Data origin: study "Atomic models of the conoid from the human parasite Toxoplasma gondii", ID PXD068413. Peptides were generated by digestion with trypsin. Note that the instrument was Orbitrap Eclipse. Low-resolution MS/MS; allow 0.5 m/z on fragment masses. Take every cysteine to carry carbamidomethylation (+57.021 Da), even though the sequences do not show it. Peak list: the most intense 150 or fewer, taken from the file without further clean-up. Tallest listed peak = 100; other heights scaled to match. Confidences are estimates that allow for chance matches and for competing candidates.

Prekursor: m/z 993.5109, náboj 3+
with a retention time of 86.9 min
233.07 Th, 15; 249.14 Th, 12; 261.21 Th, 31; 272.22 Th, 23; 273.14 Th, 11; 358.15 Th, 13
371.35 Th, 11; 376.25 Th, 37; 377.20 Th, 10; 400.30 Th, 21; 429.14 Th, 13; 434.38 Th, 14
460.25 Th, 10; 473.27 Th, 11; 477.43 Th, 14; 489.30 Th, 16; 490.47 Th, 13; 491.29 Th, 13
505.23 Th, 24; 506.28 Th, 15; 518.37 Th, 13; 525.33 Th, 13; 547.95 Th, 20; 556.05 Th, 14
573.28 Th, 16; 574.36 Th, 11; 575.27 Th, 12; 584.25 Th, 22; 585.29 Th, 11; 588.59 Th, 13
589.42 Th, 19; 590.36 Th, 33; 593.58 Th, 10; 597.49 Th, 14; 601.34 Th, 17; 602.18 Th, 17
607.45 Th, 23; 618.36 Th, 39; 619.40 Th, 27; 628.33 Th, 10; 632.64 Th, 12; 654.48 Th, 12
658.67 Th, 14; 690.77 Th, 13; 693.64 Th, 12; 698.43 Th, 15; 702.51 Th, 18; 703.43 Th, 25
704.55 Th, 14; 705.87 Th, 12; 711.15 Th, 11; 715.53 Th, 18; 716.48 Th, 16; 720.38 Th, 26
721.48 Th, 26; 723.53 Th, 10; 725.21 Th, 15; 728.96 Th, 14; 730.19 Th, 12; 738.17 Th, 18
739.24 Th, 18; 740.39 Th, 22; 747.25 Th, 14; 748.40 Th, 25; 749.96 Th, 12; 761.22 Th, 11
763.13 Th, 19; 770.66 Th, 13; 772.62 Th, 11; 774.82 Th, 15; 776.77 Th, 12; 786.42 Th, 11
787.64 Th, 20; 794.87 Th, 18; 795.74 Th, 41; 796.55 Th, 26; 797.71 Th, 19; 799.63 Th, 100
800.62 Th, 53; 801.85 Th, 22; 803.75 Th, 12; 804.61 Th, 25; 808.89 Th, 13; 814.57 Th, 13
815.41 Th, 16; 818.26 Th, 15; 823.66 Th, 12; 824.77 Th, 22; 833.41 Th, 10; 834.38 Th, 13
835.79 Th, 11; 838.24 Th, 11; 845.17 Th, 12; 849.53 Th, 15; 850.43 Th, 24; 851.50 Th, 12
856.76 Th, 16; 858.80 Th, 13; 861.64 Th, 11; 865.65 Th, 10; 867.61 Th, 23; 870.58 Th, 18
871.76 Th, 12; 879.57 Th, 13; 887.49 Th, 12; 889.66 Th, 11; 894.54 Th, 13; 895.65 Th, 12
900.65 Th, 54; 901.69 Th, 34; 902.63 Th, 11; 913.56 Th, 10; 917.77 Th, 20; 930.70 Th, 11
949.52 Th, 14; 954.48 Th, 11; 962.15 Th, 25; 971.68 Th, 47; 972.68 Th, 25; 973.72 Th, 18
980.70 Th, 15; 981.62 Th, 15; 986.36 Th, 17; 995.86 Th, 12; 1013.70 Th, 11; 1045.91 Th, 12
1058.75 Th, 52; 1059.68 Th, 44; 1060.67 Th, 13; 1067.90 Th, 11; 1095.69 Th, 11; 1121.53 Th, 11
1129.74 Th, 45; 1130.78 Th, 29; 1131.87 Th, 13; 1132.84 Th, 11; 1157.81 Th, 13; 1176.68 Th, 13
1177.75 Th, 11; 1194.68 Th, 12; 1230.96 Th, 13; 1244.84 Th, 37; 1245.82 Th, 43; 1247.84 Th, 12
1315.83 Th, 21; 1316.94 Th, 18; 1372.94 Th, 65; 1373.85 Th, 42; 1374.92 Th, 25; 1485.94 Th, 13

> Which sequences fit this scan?
QHNQVIM[+15.9949]LNVDANLGADASATPALFVPR
Reliability: confident, 99%
Other candidates: none found

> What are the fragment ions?
272.22 y2 +PR, 371.35 y3 +V, 518.37 y4 +F, 702.51 y6 +AL, 799.63 y7 +P, 900.65 y8 +T, 971.68 y9 +A, 1058.75 y10 +S, 1129.74 y11 +A, 1244.84 y12 +D, 1315.83 y13 +A, 1372.94 y14 +G, 1485.94 y15 +L, 607.45 b5, 867.61 b7 +IM[+15.9949], 434.38 b7++, 980.70 b8 +L, 589.42 b5-H2O, 590.36 b5-NH3, 703.43 b6-NH3, 849.53 b7-H2O, 1176.68 b10-NH3, 704.55 b6-NH3 M+1, 901.69 y8 M+1, 972.68 y9 M+1, 1059.68 y10 M+1, 1130.78 y11 M+1, 1177.75 b10-NH3 M+1, 1316.94 y13 M+1, 1373.85 y14 M+1

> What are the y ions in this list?
y2, y3, y4, y6, y7, y8, y9, y10, y11, y12, y13, y14 and y15.

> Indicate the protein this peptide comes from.
Uncharacterized protein (TGME49_225020, S8G5Q1), residues 410 to 437.

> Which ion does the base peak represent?
m/z 799.63 corresponds to y7, i.e. the last 7 residues (PALFVPR), charge 1+.